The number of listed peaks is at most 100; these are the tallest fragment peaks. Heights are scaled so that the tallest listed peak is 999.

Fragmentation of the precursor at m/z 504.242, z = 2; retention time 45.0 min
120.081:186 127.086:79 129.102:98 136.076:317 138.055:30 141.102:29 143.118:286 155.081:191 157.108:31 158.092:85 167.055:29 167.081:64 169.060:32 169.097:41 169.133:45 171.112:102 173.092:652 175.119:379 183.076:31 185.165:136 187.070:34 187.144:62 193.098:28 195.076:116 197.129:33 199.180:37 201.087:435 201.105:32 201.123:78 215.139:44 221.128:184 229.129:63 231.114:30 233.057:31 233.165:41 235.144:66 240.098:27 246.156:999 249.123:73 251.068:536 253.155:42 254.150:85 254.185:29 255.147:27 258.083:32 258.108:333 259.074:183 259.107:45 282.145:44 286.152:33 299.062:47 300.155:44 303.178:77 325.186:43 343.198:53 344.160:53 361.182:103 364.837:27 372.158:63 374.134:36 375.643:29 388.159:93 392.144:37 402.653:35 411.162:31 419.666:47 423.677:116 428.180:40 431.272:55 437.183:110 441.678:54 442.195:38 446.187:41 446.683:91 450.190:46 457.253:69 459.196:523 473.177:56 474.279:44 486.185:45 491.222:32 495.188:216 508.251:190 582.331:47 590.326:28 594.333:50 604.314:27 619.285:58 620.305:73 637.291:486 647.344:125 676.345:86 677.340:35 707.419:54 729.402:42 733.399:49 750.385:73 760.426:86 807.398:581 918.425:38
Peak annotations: 175.119 -> y1, 246.156 -> y2, 361.182 -> y3, 508.251 -> y4, 637.291 -> y5, 750.385 -> y6, 807.398 -> y7, 201.087 -> b2, 258.108 -> b3, 157.108 -> y1-H2O, 158.092 -> y1-NH3, 229.129 -> y2-NH3, 344.160 -> y3-NH3, 491.222 -> y4-NH3, 619.285 -> y5-H2O, 918.425 -> y8-H2O, 183.076 -> b2-H2O, 240.098 -> b3-H2O, 173.092 -> a2, 143.118 -> internal GI-CO, 171.112 -> internal GI, 187.070 -> internal Q[Deamidated]G, 300.155 -> internal Q[Deamidated]GI, 374.134 -> internal EFD-H2O, 392.144 -> internal EFD, 120.081 -> F immonium
Proposed sequence: AQ[Deamidated]GIEFDAR
Match confidence: almost certain
PTMs: deamidation on Q2
Monoisotopic mass: 1006.4720 Da
Bond coverage: 7 of 8
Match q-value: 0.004
Protein match: Ferrichrome-iron receptor (GCM10007049_27010, A0A918UT74)
Measured neutral mass: 1006.469 Da
Residues the ladder does not order: A1-Q2

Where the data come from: Proteins were proteolysed with trypsin.